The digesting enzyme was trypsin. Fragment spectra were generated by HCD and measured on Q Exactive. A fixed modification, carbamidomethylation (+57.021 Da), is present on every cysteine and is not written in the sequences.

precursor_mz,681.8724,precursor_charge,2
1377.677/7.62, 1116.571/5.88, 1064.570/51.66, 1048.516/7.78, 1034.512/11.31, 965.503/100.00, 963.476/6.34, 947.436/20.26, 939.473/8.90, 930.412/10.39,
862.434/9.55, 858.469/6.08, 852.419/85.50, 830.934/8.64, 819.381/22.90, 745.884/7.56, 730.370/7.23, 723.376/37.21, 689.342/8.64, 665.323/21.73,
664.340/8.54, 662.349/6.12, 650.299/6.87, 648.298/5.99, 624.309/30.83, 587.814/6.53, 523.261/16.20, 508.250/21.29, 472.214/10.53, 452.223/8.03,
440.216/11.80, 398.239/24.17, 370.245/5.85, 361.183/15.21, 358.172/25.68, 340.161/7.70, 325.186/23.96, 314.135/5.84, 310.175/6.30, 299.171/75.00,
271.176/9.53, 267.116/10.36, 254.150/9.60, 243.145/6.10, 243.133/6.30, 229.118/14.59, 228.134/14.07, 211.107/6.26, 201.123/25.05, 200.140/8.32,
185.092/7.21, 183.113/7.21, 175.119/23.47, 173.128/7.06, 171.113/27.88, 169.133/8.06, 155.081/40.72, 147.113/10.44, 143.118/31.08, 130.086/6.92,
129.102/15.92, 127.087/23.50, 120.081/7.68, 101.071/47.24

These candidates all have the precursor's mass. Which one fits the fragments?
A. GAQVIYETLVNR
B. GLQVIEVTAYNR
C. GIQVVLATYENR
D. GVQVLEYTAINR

B fits best. Counting the matched b and y ions gives 2 for A, 11 for B, 6 for C and 1 for D.

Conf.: firm
Fragment assignments: 101.071 is Imm-Q; 143.118 is a2; 171.113 is b2; 173.128 is VT-CO internal; 175.119 is y1; 183.113 is VT-H2O internal; 200.140 is QV-CO internal; 201.123 is VT internal; 211.107 is EV-H2O internal; 228.134 is QV internal; 229.118 is EV internal; 243.133 is IE internal; 271.176 is a3; 299.171 is b3; 370.245 is a4; 398.239 is b4; 452.223 is y3; 523.261 is y4; 587.814 is y10-H2O 2+; 624.309 is y5; 723.376 is y6; 852.419 is y7; 965.503 is y8; 1064.570 is y9